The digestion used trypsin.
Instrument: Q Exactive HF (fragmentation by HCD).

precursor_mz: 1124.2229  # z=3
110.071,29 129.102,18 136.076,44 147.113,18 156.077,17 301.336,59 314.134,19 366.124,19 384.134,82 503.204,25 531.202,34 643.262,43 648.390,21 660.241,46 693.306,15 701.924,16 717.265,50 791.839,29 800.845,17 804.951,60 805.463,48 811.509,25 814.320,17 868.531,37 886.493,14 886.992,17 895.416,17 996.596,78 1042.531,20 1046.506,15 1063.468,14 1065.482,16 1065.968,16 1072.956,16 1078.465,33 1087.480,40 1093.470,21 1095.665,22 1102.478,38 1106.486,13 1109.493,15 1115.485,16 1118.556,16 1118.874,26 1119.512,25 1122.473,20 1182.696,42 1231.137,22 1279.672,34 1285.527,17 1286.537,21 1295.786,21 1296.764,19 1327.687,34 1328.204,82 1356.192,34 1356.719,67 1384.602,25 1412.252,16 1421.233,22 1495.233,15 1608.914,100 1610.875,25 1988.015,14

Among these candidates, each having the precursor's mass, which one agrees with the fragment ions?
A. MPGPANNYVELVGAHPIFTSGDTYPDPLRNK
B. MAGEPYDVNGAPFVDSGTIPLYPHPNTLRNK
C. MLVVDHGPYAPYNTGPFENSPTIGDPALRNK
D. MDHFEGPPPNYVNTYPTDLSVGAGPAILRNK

D fits best.

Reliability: high
Fragment annotation:
147.113	y1
811.509	y7
868.531	y8
996.596	y10
1095.665	y11
1182.696	y12
1295.786	y13
648.390	y13 2+
1608.914	y16
804.951	y16 2+
886.493	y17 2+
1327.687	y25 2+
1356.192	y26 2+
384.134	b3
531.202	b4
660.241	b5
717.265	b6
814.320	b7
1122.473	b10
1285.527	b11
643.262	b11 2+
1384.602	b12
129.102	y1-H2O
366.124	b3-H2O
791.839	b14-NH3 2+
503.204	a4
1118.556	precursor-NH3 3+
314.134	int. PTD
110.071	immonium H
136.076	immonium Y
886.992	y17 2+ 13C
1286.537	b11 13C